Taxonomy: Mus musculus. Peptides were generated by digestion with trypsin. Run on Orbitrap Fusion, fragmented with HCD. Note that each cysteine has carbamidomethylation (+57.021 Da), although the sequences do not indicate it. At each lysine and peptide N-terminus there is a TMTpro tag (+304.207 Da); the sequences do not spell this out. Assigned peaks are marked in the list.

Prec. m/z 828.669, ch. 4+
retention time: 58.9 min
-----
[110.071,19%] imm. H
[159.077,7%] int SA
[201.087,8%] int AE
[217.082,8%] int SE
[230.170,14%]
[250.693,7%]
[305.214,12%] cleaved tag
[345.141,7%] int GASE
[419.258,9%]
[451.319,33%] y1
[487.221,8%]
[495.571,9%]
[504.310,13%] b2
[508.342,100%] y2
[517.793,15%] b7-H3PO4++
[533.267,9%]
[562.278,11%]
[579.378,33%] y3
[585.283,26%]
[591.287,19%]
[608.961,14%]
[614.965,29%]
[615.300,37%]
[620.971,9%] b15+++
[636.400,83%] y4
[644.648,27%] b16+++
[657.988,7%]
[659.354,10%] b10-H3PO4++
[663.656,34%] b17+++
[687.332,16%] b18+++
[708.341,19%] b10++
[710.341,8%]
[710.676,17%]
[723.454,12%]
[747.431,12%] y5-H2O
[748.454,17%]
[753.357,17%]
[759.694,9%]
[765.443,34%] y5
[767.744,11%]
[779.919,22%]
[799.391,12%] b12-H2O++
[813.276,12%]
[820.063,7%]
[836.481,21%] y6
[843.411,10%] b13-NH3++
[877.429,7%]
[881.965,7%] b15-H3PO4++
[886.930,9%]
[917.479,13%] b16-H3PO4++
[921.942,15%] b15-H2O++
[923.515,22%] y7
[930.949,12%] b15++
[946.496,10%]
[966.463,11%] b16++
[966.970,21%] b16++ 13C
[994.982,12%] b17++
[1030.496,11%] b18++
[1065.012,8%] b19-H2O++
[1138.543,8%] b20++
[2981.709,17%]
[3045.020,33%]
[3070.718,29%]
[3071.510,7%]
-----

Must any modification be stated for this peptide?
Yes. Present: phosphorylation on S7.

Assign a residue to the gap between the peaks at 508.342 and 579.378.
A residue mass of 71.037, that of alanine (A), matches the observed gap of 71.036.

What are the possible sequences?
{"AQPAHRS[Phospho]PADSLSSAAGASELSAEGAGK": "secure"}

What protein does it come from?
Interferon regulatory factor 2-binding protein 2 (Irf2bp2, E9Q1P8), residues 244 to 271.

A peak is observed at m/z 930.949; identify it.
Ion b15++ is the peak at m/z 930.949: the first 15 residues (AQPAHRSPADSLSSA), charge 2+.